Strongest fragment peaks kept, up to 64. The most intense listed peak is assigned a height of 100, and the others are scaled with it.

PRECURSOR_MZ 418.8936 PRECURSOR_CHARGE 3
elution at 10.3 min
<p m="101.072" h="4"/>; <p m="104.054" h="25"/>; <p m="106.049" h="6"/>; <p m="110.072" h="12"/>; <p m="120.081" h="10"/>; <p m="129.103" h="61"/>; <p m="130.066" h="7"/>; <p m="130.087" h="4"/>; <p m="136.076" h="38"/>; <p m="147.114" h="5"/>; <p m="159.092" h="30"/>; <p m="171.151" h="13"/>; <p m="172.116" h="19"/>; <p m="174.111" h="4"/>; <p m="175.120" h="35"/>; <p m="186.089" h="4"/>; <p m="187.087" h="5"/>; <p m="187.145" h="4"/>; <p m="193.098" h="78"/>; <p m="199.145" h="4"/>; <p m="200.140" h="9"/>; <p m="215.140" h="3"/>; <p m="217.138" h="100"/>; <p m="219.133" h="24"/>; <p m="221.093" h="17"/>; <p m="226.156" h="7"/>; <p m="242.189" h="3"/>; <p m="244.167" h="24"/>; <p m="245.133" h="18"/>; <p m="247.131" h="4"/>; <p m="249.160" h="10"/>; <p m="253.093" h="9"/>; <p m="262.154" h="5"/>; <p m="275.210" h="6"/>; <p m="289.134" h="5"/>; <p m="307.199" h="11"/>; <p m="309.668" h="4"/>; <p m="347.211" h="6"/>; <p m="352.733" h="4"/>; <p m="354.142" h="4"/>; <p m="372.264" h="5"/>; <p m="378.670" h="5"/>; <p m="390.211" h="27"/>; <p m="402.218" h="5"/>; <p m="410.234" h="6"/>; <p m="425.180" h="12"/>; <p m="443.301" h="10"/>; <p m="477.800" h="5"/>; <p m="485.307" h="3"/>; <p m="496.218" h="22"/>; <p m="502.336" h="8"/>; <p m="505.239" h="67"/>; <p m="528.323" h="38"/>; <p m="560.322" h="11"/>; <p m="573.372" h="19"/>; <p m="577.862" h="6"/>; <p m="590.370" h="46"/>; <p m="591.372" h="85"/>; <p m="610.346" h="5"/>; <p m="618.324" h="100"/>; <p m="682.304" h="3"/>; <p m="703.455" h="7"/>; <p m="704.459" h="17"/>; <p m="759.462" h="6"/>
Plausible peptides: {"HDTAAWANIKK": "90%"}
Formula: C56H87N17O16
Monoisotopic mass: 1253.6517 Da
Precursor error: +5.8 ppm
Intensity explained: 18%
Bonds covered: 8 of 10
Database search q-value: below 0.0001
Organism: Acididesulfobacillus acetoxydans
Measured neutral mass: 1253.659 Da
Ions assigned: 110.072 immonium H, 129.103 y1-H2O, 130.087 y1-NH3, 147.114 y1, 159.092 immonium W, 253.093 b2, 275.210 y2, 354.142 b3, 425.180 b4, 485.307 y4-NH3, 496.218 b5, 502.336 y4, 573.372 y5, 682.304 b6, 759.462 y6
Another precursor seems to contribute: MIFAKPK (2+, m/z 417.75): 244.167 y2, 245.133 b2, 372.264 y3, 443.301 y4, 590.370 y5, 703.455 y6

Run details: Species sampled: Acididesulfobacillus acetoxydans. Recorded for this sample: strain: DSM 29876; material: cells; medium: anoxic basal medium with glycerol and yeast extract; time: mid-exponential phase; treatment: sulfate as electron acceptor (20 mM sulfate). The digesting enzyme was trypsin. Run on Orbitrap Exploris 480, fragmented with HCD.